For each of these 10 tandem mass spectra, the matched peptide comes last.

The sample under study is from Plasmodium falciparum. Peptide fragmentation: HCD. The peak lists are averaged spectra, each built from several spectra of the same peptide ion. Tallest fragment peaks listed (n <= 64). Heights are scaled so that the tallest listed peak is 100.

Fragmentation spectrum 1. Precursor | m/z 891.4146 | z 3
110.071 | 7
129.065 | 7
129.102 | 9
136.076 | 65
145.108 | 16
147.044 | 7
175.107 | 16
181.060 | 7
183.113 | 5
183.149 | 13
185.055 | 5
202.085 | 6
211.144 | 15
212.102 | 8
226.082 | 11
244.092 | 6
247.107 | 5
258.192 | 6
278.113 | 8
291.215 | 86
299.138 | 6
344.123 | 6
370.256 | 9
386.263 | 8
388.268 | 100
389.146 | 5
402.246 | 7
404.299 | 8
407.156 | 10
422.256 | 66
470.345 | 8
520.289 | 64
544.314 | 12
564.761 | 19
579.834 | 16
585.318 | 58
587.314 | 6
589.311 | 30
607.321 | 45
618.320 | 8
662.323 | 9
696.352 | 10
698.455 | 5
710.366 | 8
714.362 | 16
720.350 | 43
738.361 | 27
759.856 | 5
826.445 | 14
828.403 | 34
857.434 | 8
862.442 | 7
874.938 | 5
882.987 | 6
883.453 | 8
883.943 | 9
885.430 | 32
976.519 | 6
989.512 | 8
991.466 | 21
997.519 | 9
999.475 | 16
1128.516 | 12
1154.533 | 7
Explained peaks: y1 = 291.215, y2 = 422.256, Y immonium = 136.076, b3 = 520.289, y3 = 585.318, b4 = 607.321, b5-H2O = 720.350, y5 = 828.403, b6 = 885.430, b4-H2O = 589.311, b5 = 738.361, y6 = 991.466, y4 = 714.362, b7 = 999.475, tag ion = 145.108, b8 = 1128.516, int NE-H2O = 226.082, int NEY = 407.156, y4-H2O = 696.352, a5 = 710.366, int YN = 278.113, a6 = 857.434, y7 = 1154.533, b1 = 258.192, int NE = 244.092, int NEY-H2O = 389.146
Hits:
- (+144.10)-LFDSMFNEYNIYYNEYMK(+144.10): 0.99
Order not fixed by the main ion series: F2-D3, Y9-I11

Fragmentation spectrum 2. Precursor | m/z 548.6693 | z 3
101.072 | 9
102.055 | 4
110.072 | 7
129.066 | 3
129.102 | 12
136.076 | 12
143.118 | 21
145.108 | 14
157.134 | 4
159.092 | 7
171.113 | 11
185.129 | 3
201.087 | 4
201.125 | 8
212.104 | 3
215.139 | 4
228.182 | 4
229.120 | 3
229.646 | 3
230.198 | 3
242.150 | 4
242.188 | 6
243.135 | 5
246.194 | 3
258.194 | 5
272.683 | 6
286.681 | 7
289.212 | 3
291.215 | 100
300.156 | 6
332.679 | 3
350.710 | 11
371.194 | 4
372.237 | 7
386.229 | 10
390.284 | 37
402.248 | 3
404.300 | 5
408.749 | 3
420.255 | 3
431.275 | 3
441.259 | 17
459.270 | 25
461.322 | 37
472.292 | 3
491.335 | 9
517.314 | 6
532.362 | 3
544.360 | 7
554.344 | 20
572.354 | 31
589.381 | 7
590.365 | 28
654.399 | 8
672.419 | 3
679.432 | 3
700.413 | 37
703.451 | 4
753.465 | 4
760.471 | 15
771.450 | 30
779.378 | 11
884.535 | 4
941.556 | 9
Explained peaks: y1 = 291.215, y2 = 390.284, b5 = 700.413, y3 = 461.322, b4 = 572.354, b6 = 771.450, y4 = 590.365, b3 = 459.270, int LG-CO = 143.118, b4-H2O = 554.344, b3-H2O = 441.259, y6 = 760.471, tag ion = 145.108, int LG = 171.113, Q immonium = 101.072, b8 = 941.556, int SL = 201.125, a4 = 544.360, y4-H2O++ = 286.681, b2 = 372.237, int GIE = 300.156, b1 = 258.194, int IE = 243.135, int LQ = 242.150, int IE-CO = 215.139, int AL-CO = 157.134, y5 = 703.451, int GIEA = 371.194, E immonium = 102.055, int EA = 201.087, b7 = 884.535, a5 = 672.419, int AL = 185.129, a3 = 431.275, a1 = 230.198
Hits:
- (+144.10)-INSLQALGIEAVK(+144.10): 0.99
Order not fixed by the main ion series: none

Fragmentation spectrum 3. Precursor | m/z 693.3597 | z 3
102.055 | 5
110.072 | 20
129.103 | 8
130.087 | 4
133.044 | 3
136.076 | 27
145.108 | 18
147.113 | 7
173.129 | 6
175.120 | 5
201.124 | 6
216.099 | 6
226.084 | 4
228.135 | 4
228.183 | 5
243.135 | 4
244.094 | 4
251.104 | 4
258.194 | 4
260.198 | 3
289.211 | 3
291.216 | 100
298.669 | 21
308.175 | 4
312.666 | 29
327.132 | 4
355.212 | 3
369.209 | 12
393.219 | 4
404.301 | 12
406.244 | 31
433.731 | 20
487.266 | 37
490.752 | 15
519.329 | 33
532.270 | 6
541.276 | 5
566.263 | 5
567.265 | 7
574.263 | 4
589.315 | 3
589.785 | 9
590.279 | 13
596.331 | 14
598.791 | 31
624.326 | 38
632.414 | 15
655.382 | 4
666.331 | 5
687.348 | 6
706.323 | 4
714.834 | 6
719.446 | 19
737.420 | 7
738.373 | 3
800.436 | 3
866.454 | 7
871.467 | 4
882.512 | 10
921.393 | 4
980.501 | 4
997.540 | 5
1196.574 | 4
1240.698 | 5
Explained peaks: y1 = 291.216, b4 = 624.326, b3 = 487.266, y3 = 519.329, y2 = 406.244, b9++ = 598.791, b4++ = 312.666, Y immonium = 136.076, H immonium = 110.072, b6++ = 433.731, y5 = 719.446, tag ion = 145.108, b7++ = 490.752, y4 = 632.414, a4 = 596.331, b9-NH3++ = 590.279, b5++ = 369.209, y6 = 882.512, b9-H2O++ = 589.785, b6 = 866.454, b11-H2O++ = 714.834, b8-H2O++ = 532.270, int NT = 216.099, int SL = 201.124, int SL-CO = 173.129, y7 = 997.540, b8++ = 541.276, E immonium = 102.055, int YS = 251.104, int EN = 244.094, b7 = 980.501, b1 = 258.194, int LE = 243.135, int EN-H2O = 226.084, b9 = 1196.574, b2-NH3 = 355.212
Hits:
- (+144.10)-LNDHLENTDYSLLDK(+144.10): 0.99
Order not fixed by the main ion series: N2-D3

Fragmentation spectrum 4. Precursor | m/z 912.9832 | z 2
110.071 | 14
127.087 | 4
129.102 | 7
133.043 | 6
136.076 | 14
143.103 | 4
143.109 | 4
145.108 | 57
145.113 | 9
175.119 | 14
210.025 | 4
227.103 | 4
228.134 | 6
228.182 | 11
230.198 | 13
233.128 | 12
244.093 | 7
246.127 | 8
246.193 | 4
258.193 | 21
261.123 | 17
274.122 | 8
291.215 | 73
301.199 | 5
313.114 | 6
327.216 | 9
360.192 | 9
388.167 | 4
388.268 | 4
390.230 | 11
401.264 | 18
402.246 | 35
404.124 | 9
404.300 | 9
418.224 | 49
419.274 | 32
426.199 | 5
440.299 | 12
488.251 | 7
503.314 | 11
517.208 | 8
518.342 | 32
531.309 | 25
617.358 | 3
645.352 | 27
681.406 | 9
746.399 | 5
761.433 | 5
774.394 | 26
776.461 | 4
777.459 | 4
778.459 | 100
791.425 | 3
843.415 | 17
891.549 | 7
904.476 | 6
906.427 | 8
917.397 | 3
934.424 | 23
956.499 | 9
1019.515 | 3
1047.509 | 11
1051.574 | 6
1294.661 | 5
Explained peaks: y5 = 778.459, y1 = 291.215, tag ion = 145.108, b2 = 418.224, y2-NH3 = 402.246, y2 = 419.274, y3 = 518.342, b4 = 645.352, b5 = 774.394, b3 = 531.309, b6 = 934.424, b1 = 258.193, y2-H2O = 401.264, int PY = 261.123, Y immonium = 136.076, a1 = 230.198, int PY-CO = 233.128, a3 = 503.314, a2 = 390.230, b7 = 1047.509, int PYV = 360.192, y4 = 681.406, int NEC(+57.02) = 404.124, int C(+57.02)I-CO = 246.127, a6 = 906.427, int C(+57.02)INE = 517.208, int C(+57.02)I = 274.122, y6 = 891.549, int PYVQ = 488.251, int NE = 244.093, parent-NH3++ = 904.476, int IN = 228.134, C(cam) immonium = 133.043, y7 = 1051.574, y5-NH3 = 761.433, y9 = 1294.661, a5 = 746.399, int C(+57.02)IN = 388.167, a7 = 1019.515, b6-NH3 = 917.397, a4 = 617.358
Hits:
- (+144.10)-LC(+57.02)INEC(+57.02)IPYVQK(+144.10): 0.99
Order not fixed by the main ion series: none

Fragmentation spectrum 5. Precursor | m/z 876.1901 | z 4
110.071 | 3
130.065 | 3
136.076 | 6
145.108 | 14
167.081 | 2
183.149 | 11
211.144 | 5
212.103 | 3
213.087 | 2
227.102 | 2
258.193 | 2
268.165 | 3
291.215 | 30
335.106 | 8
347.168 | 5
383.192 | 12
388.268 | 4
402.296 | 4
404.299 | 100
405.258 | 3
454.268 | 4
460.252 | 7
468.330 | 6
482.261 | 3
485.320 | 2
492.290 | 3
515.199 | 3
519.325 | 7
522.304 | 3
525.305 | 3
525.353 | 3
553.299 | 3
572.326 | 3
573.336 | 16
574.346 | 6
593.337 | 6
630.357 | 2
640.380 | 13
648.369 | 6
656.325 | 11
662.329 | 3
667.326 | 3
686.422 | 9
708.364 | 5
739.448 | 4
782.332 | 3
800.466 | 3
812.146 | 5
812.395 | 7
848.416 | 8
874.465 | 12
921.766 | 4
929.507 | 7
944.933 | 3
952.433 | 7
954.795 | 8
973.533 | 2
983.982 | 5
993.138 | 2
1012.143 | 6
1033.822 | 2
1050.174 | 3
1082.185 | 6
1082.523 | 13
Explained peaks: y2 = 404.299, y1 = 291.215, tag ion = 145.108, y27+++ isotope = 1082.523, b5 = 640.380, y6 = 874.465, int PIGD = 383.192, int PI-CO = 183.149, y15+++ = 656.325, y13++ = 848.416, y23+++ = 954.795, y3 = 519.325, b3 = 468.330, Y immonium = 136.076, y25+++ = 1012.143, y4 = 648.369, y27+++ = 1082.185, int PI = 211.144, y15++ = 983.982, b6 = 739.448, y22+++ = 921.766, b4 = 525.353, int PIGDV = 482.261, int PIGDVA = 553.299, int PIG = 268.165, y24+++ = 993.138, y7 = 973.533, b1 = 258.193, int PE = 227.102, y4-H2O = 630.357
Hits:
- (+144.10)-LPIGDVATQYFADRDMFC(+57.02)AGRVPEEDLK(+144.10): 0.90
Order not fixed by the main ion series: P2-I3, A7-D13, R14-D15, M16-R21, P23-E24

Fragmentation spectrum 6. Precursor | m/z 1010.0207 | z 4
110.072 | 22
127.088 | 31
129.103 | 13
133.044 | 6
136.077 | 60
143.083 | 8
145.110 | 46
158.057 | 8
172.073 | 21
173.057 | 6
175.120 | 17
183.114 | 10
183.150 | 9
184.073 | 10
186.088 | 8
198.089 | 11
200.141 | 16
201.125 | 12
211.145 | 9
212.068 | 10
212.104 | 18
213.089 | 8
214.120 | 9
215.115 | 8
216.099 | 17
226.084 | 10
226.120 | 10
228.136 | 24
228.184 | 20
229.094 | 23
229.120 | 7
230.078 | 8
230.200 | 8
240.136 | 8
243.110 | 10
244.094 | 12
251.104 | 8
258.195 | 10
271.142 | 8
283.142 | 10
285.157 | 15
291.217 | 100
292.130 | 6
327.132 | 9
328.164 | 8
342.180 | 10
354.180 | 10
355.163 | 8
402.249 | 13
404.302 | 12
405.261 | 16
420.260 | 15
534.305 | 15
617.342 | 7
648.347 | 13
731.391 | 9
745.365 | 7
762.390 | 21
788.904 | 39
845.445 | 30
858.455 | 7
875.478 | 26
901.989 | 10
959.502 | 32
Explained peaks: y1 = 291.217, Y immonium = 136.077, tag ion = 145.110, b11++ = 788.904, b14++ = 959.502, b6 = 845.445, y6 = 875.478, int NI = 228.136, int NN = 229.094, y5 = 762.390, int NT = 216.099, int NI-CO = 200.141, y2 = 420.260, y3 = 534.305, y4 = 648.347, y2-H2O = 402.249, int DL-CO = 201.125, int QD = 244.094, int NT-H2O = 198.089, b1 = 258.195, int NNI = 342.180, int QN = 243.110, b13++ = 901.989, int NV = 214.120, b10++ = 731.391, a1 = 230.200, int AN = 186.088, int NNV = 328.164, int QN-CO = 215.115, y6-NH3 = 858.455, int DK(+144.10)TQ = 617.342, y5-NH3 = 745.365, int DL = 229.120, int YQ = 292.130
Hits:
- (+144.10)-INNIMDDK(+144.10)TQDLLDYQNTANLLNNVLNNNEK(+144.10): 0.90
Order not fixed by the main ion series: N2-D6, D7-Q10, Y15-V25

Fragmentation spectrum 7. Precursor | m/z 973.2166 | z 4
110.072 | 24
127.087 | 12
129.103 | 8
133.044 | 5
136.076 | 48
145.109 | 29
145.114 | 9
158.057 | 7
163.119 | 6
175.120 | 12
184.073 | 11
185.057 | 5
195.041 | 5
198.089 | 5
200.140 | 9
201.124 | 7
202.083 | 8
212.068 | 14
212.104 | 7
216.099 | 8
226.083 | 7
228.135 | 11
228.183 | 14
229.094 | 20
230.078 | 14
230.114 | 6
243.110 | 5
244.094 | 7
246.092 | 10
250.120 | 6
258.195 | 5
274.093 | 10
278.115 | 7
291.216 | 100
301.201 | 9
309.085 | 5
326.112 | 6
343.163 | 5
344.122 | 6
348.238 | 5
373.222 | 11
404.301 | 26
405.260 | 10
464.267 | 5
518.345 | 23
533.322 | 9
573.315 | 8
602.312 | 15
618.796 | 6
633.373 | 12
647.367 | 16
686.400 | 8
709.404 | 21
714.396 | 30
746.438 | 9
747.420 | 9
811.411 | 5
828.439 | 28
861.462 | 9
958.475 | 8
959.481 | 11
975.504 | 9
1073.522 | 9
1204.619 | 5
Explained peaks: y1 = 291.216, Y immonium = 136.076, b5 = 714.396, tag ion = 145.109, b6 = 828.439, y2 = 404.301, y3 = 518.345, int NN = 229.094, int PYK(+144.10)N = 647.367, y9++ = 602.312, int DN = 230.078, y4 = 633.373, b7 = 959.481, int NI = 228.135, b2 = 373.222, int NM = 246.092, int PYK(+144.10) = 533.322, y5 = 747.420, y6 = 861.462, int PYK(+144.10)NV = 746.438, b8 = 1073.522, int NI-CO = 200.140, y7 = 975.504, a5 = 686.400, int DN-CO = 202.083, y7-NH3 = 958.475, int TQ-H2O = 212.104, int NY = 278.115, int VT = 201.124, int TQ = 230.114, int NY-CO = 250.120, int DNN = 344.122, b6-NH3 = 811.411, b1 = 258.195, C(cam) immonium = 133.044, int QN = 243.110, int NDL = 343.163
Hits:
- (+144.10)-LDNNINMNYSC(+57.02)DPYK(+144.10)NVTQNDLNNNDNIK(+144.10): 0.99
Order not fixed by the main ion series: N3-I5, Y9-N20, D21-L22

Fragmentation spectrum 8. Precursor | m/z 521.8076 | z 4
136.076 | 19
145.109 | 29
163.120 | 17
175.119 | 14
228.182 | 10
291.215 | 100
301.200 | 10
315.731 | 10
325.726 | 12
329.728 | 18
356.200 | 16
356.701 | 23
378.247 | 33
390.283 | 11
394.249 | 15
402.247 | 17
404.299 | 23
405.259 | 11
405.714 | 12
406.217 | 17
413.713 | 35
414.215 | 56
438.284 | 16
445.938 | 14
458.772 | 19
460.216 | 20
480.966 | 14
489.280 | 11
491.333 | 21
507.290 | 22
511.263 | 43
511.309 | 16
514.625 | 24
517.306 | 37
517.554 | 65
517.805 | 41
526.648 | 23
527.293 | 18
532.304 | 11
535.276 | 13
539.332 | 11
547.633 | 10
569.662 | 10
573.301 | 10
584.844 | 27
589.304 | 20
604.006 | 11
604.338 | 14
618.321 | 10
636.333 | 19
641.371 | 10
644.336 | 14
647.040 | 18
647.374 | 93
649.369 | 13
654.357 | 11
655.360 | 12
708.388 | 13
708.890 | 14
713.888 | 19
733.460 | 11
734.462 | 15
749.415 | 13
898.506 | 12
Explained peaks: y1 = 291.215, parent-NH3++++ = 517.554, parent-NH3++++ isotope = 517.805, parent-H2O++++ = 517.306, y2 = 378.247, tag ion = 145.109, y7++ = 584.844, b9+++ = 526.648, y3 = 507.290, y4 = 636.333, b5++ = 458.772, y9++ = 713.888, b3++ = 329.728, y6++ = 511.309, b4++ = 394.249, b7+++ = 445.938, y8++ = 649.369, y5 = 749.415, b6++ = 532.304, y3-H2O = 489.280, y4-H2O = 618.321, b10+++ = 569.662
Hits:
- (+144.10)-K(+144.10)LQEEFK(+144.10)LEESK(+144.10): 0.99
Order not fixed by the main ion series: K1-Q3

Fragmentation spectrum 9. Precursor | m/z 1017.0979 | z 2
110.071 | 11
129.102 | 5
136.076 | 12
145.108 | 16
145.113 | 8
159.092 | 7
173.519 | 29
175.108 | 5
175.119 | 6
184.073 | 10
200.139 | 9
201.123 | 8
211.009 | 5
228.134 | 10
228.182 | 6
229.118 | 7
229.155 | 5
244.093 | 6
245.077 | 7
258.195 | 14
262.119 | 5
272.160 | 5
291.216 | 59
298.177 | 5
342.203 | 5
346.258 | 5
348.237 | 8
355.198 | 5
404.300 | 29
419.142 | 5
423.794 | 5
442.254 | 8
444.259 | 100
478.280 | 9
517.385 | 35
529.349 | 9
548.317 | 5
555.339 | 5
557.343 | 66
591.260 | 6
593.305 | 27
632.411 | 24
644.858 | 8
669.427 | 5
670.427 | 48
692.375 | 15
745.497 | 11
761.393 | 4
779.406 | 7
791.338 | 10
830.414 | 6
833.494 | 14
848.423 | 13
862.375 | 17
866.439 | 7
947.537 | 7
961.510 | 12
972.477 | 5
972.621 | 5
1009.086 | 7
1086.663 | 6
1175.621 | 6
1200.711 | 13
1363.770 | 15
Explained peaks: b3 = 444.259, b4 = 557.343, y1 = 291.216, b5 = 670.427, y3 = 517.385, y2 = 404.300, y4 = 632.411, tag ion = 145.108, y10 = 1363.770, b6 = 833.494, b1 = 258.195, y9 = 1200.711, Y immonium = 136.076, y5 = 745.497, int NL = 228.134, int NL-CO = 200.139, a4 = 529.349, int DL-CO = 201.123, int DL = 229.118, b7 = 947.537, y8 = 1086.663, b9 = 1175.621, y7 = 972.621, int DLL = 342.203
Hits:
- (+144.10)-LADLLYNNNLIDLIK(+144.10): 0.99
Order not fixed by the main ion series: A2-D3

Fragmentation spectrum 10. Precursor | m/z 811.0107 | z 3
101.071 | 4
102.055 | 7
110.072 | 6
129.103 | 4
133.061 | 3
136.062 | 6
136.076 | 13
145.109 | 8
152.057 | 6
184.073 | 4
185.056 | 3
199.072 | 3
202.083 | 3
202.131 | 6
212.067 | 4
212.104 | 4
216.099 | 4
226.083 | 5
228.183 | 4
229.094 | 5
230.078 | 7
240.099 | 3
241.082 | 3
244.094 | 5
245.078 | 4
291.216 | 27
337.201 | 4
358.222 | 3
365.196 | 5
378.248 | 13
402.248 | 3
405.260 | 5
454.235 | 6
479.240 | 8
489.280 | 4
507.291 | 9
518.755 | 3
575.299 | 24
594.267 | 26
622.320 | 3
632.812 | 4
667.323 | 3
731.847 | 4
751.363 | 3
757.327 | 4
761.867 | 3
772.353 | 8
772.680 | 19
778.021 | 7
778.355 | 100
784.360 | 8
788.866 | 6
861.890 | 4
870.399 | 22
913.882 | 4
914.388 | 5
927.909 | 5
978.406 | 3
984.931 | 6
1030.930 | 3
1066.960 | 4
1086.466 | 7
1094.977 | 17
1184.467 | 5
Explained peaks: parent-H3PO4+++ = 778.355, y1 = 291.216, b4 = 594.267, y8++ = 575.299, y13-H3PO4++ = 870.399, Y immonium = 136.076, y2 = 378.248, y3 = 507.291, b3 = 479.240, tag ion = 145.109, E immonium = 102.055, int ND = 230.078, y15-H3PO4++ = 984.931, y12-H3PO4++ = 788.866, b1 = 202.131, y6++ = 454.235, b2 = 365.196, b14-H3PO4++ isotope = 914.388, int NE = 244.094, b9-H3PO4 = 1184.467, y14-H3PO4++ = 927.909, int NE-H2O = 226.083, b5 = 757.327, a2 = 337.201, y11-H3PO4++ = 731.847, b14-H3PO4++ = 913.882, int ED = 245.078, y3-H2O = 489.280, int NE-CO = 216.099, y9++ = 632.812, y4 = 622.320, y5 = 751.363, y10-H3PO4++ = 667.323, int ND-CO = 202.083, y7++ = 518.755, b15-H3PO4++ = 978.406
Hits:
- (+144.10)-GYNDYNES(+79.97)DIEREDESK(+144.10): 0.99
Order not fixed by the main ion series: N6-S8